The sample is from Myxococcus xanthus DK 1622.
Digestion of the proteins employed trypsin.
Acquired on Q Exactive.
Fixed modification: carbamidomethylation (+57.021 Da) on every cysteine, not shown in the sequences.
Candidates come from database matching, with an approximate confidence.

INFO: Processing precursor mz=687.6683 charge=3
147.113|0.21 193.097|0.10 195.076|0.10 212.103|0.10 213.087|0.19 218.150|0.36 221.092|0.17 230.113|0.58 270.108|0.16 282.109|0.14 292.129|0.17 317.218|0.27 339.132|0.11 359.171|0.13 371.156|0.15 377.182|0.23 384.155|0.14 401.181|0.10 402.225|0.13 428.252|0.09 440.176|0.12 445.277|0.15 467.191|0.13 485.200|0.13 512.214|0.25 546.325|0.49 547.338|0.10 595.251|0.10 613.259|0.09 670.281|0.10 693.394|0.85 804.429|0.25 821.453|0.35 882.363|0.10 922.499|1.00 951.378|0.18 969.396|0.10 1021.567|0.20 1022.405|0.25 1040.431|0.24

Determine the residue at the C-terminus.
K (lysine).

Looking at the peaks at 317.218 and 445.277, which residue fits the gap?
With a residue mass of 128.059, glutamine (Q) matches the gap of 128.059.

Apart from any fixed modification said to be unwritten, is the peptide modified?
None.

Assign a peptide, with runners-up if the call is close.
YGYQTGPDSAVTQFTQVAK (prob. 0.99)

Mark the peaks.
147.11 is y1 | 193.10 is a2 | 212.10 is internal QT-18 | 213.09 is internal PD | 218.15 is y2 | 221.09 is b2 | 230.11 is internal QT | 270.11 is internal GPD | 292.13 is internal YQ | 317.22 is y3 | 359.17 is internal TQF-18 | 371.16 is internal TGPD | 377.18 is internal TQF | 384.16 is b3 | 402.23 is y7-18(2+) | 428.25 is y4-17 | 445.28 is y4 | 512.21 is b4 | 546.33 is y5 | 595.25 is b5-18 | 613.26 is b5 | 670.28 is b6 | 693.39 is y6 | 804.43 is y7-17 | 821.45 is y7 | 882.36 is b8 | 922.50 is y8 | 951.38 is b9-18 | 969.40 is b9 | 1021.57 is y9 | 1040.43 is b10

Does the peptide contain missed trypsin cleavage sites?
Zero missed sites.